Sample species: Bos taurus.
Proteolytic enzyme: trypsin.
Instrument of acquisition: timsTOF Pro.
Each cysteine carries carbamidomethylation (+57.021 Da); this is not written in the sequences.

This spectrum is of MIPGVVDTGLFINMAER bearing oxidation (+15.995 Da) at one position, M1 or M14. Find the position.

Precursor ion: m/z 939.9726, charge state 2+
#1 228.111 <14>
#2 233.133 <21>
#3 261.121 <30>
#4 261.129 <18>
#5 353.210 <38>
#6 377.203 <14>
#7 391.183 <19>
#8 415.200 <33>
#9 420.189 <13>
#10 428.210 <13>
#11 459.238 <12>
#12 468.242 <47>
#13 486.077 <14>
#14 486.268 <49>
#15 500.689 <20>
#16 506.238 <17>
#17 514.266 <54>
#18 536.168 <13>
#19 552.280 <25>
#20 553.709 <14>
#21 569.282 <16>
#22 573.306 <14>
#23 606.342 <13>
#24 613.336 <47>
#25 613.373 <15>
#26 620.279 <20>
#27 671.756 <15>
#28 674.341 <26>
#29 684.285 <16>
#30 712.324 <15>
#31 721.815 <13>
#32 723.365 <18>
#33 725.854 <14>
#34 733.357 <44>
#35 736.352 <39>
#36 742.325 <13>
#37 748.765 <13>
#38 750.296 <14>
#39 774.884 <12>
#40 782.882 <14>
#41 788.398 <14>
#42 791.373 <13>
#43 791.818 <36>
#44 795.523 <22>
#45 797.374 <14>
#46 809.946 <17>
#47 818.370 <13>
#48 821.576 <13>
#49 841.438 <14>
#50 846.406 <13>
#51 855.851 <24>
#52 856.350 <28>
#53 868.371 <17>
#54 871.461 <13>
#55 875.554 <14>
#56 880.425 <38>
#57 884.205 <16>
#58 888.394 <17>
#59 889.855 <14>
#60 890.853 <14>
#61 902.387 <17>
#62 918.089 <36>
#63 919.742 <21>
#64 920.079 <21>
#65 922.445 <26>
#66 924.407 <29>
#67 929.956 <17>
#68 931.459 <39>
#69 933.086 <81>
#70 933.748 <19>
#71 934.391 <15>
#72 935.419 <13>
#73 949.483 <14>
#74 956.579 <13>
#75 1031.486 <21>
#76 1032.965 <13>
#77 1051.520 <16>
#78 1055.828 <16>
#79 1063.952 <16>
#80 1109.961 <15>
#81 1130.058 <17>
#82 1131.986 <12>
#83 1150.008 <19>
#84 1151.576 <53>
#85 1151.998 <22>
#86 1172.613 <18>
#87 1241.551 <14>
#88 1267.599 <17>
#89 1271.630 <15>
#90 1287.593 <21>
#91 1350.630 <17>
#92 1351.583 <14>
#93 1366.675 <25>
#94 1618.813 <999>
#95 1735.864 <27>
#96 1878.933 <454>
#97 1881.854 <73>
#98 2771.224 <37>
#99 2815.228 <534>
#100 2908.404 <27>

Fits M1, not M14: b5 at 514.266, y10 at 1151.576 and y15 at 1618.813. M1 bears the modification, and the peptide is M[Oxidation]IPGVVDTGLFINMAER.

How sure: very strong, 99%
Marked peaks:
233.133,a2
261.129,b2
415.200,b4
468.242,internal PGVVD
486.268,a5
506.238,y4
514.266,b5
613.336,b6
620.279,y5
674.341,y12-H2O++
733.357,y6
880.425,y7
931.459,prec-NH3++
1151.576,y10
1618.813,y15
1878.933,prec